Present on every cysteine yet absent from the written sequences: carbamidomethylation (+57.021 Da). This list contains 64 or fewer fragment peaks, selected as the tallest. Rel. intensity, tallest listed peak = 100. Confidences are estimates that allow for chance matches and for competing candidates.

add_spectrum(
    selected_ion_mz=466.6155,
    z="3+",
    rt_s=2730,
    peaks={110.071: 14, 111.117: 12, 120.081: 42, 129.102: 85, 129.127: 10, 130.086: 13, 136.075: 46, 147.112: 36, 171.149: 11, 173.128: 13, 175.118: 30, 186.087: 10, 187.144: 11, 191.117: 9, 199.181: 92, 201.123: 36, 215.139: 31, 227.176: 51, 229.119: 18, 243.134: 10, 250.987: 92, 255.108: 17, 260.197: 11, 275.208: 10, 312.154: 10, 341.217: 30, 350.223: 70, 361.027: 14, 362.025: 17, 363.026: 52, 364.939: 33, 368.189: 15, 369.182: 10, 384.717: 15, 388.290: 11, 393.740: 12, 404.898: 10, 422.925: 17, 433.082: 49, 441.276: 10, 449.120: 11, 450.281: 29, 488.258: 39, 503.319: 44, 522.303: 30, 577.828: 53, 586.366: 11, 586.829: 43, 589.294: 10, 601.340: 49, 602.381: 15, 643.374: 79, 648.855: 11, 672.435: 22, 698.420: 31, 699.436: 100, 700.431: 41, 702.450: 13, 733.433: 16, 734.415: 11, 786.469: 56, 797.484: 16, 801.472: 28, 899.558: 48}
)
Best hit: NGTLILSPVDIKK
ID confidence: almost certain, 99%
Formula: C63H112N16O19; Error: -3.1 ppm; Species: Homo sapiens; Precursor neutral mass: 1396.825 Da; Stretches of unproven order: N1-I5
Assignments: y1-H2O = 129.10; y1-NH3 = 130.09; y1 = 147.11; b3-H2O = 255.11; y2 = 275.21; internal PVD = 312.15; y6-H2O 2+ = 341.22; y6 2+ = 350.22; b4-H2O = 368.19; b4-NH3 = 369.18; y3 = 388.29; y7 2+ = 393.74; y8-H2O 2+ = 441.28; y8 2+ = 450.28; y4 = 503.32; y5 = 602.38; y6 = 699.44; y7 = 786.47; y8 = 899.56

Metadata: Sample source (organism): Homo sapiens. Protein digestion was performed with trypsin. The fragments were produced by HCD.